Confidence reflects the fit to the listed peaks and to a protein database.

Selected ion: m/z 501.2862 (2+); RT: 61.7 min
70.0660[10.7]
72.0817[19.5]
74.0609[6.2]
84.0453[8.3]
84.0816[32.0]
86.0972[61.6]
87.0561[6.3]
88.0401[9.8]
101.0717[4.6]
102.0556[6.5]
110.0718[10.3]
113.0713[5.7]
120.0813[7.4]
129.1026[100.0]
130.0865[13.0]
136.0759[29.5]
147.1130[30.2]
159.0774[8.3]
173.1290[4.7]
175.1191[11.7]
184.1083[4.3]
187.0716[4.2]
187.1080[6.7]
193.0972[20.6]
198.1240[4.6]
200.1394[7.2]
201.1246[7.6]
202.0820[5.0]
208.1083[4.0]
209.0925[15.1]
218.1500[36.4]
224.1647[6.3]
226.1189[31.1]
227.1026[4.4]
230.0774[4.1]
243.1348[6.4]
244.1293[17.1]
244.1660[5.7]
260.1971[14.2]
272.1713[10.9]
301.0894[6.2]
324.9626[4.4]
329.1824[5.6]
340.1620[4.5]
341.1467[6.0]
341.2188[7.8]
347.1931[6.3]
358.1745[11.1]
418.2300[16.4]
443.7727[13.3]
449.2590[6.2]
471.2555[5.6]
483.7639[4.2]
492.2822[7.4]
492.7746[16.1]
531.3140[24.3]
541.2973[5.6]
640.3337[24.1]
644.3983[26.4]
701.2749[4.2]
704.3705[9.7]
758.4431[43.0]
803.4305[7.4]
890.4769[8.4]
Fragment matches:
m/z 129.1026: y1-18
m/z 86.0972: Imm-L/I
m/z 758.4431: y7
m/z 218.1500: y2
m/z 84.0816: Imm-K-17
m/z 226.1189: b2-18
m/z 147.1130: y1
m/z 644.3983: y6
m/z 531.3140: y5
m/z 244.1293: b2
m/z 418.2300: y4
m/z 492.7746: prec-17(2+)
m/z 443.7727: y8(2+)
m/z 130.0865: y1-17
m/z 358.1745: b3
m/z 88.0401: a1
m/z 84.0453: Imm-E-18
m/z 341.2188: int(NLL)
m/z 201.1246: y2-17
m/z 492.2822: prec-18(2+)
m/z 200.1394: y2-18
m/z 102.0556: Imm-E
m/z 347.1931: y3
m/z 87.0561: Imm-N
m/z 341.1467: b3-17
m/z 329.1824: y3-18
m/z 471.2555: b4
m/z 340.1620: b3-18
m/z 227.1026: b2-17
Possible identities:
#1 DKNLLAEAK: very high
Molecular formula: C43H76N12O15; Precursor mass error: +2.5 ppm; Explained intensity: 65%; Backbone bonds with an ion: 8 of 8; Source protein: Leucine--tRNA ligase, cytoplasmic (CDC60, P26637); Position in protein: 472-480; Organism: Saccharomyces cerevisiae; Measured neutral mass: 1000.558 Da

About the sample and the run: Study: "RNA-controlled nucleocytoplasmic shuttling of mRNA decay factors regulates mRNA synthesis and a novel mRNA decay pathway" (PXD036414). The sample was prepared from Saccharomyces cerevisiae. Digestion protease: trypsin. The mass spectrometer used was Q Exactive, with HCD as the fragmentation method.